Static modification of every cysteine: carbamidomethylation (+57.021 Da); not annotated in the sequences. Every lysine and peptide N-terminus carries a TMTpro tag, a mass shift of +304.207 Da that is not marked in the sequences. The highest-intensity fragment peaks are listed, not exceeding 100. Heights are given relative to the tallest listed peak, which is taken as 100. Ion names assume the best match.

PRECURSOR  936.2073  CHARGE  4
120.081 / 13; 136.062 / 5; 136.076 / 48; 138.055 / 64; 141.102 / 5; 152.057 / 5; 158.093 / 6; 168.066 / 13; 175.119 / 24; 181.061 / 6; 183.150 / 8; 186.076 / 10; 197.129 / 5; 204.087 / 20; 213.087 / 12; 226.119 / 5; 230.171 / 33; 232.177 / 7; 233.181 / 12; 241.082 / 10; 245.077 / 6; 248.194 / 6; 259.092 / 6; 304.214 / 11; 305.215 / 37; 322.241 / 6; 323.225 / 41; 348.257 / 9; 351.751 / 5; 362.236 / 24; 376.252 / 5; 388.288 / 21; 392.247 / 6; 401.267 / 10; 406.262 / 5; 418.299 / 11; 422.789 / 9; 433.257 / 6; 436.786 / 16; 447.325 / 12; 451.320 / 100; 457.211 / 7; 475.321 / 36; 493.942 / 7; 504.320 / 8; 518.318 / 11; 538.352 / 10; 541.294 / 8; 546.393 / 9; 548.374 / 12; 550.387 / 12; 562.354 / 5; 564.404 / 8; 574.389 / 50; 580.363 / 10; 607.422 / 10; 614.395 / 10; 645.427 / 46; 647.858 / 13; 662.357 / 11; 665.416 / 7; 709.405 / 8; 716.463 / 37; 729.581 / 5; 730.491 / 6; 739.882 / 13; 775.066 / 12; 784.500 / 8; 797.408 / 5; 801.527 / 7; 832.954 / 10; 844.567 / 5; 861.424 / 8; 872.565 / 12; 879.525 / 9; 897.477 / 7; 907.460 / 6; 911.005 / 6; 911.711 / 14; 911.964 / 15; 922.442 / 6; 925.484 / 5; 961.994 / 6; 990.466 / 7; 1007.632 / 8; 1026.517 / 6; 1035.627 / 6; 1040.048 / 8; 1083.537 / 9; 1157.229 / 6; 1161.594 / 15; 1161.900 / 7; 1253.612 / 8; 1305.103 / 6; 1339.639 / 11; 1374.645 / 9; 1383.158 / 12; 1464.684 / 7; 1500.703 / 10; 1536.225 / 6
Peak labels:
451.320	y1
580.363	y2
709.405	y3
925.484	y5
662.357	y8^2+
832.954	y11^2+
897.477	y12^2+
961.994	y13^2+
1026.517	y14^2+
1083.537	y15^2+
730.491	b4
801.527	b5
401.267	b5^2+
872.565	b6
436.786	b6^2+
1035.627	b7
518.318	b7^2+
647.858	b10^2+
562.354	y2-18
1305.103	y20-98^2+
614.395	b3-17
784.500	b5-17
739.882	b12-98^2+
861.424	b14-98^2+
990.466	b16-98^2+
844.567	a6
1007.632	a7
911.711	precursor-98^4+
136.076	immonium Y
305.215	tag ion
911.964	precursor-98^4+ M+1
Suggested sequence: RGLVAAYSGDS[Phospho]DNEEELVERLESEEEK 95%
Modified residues: phosphorylation on S11 | Chemical formula: C142[13C]14H252N37[15N]4O62P | Calculated mass: 3740.7915 Da | Error: +2.3 ppm | Cleavages seen: 15 of 26 | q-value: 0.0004 | From protein: RNA-binding protein 5 (Rbm5, Q91YE7) | Protein positions: 614-640 | Protein's organism: Mus musculus | Precursor neutral mass: 3740.800 Da | Order not fixed by the main ion series: R1-V4, S8-D10, S11-D12, L17-E19, R20-E22, S23-E24

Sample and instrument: Taxon: Mus musculus. Cells were lysed, digested, desalted and labelled with TMT16, then pooled. The pool was separated by high-pH HPLC into 40 fractions concatenated to 20. Phosphopeptides were enriched with TiO2 and analysed on a Q Exactive HF. Sample details: run type: fraction series; material: leukemia cells from xenograft; health: CRLF2-rearranged Ph-like B-cell acute lymphoblastic leukemia; treatment: ruxolitinib in vivo; extract: TiO2 phosphopeptide enrichment; mixed channels: ruxolitinib 0, 3, 7, 28, 56 days in two xenograft models; fraction: 17. The protease here was trypsin. Instrument: Q Exactive HF; fragmentation: HCD.